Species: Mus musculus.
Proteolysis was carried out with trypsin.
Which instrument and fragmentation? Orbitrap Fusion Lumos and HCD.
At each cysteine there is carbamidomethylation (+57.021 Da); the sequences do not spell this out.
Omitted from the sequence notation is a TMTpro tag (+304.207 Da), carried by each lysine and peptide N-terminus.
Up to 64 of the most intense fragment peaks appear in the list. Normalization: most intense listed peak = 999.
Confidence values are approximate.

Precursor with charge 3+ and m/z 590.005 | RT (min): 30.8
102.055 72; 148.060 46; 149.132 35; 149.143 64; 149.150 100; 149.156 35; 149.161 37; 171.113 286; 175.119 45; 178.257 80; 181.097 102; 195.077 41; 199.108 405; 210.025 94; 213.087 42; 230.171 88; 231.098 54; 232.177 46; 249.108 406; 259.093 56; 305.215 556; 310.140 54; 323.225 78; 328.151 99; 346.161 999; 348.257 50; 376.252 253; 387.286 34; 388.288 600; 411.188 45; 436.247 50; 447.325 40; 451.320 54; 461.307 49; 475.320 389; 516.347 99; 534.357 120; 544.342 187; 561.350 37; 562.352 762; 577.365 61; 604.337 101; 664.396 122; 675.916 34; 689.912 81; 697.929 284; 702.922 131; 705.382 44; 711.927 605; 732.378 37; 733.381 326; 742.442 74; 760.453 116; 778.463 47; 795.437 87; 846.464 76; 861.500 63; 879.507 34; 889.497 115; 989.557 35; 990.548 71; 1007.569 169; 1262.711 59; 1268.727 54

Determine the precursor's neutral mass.
1766.993 Da [(m/z − 1.00728) × 3].

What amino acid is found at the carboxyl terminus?
Glutamate, i.e. E.

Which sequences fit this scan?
{"AVSPTETKPTE": "99%"}

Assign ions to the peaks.
148.06,y1
249.11,y2
346.16,y3
778.46,y4
879.51,y5
376.25,b1
475.32,b2
562.35,b3
760.45,b5
889.50,b6
990.55,b7
711.93,b8++
231.10,y2-H2O
328.15,y3-H2O
861.50,y5-H2O
544.34,b3-H2O
742.44,b5-H2O
702.92,b8-H2O++
348.26,a1
447.33,a2
534.36,a3
171.11,internal PT-CO
181.10,internal PT-H2O
199.11,internal PT
102.06,imm(E)
305.22,tag ion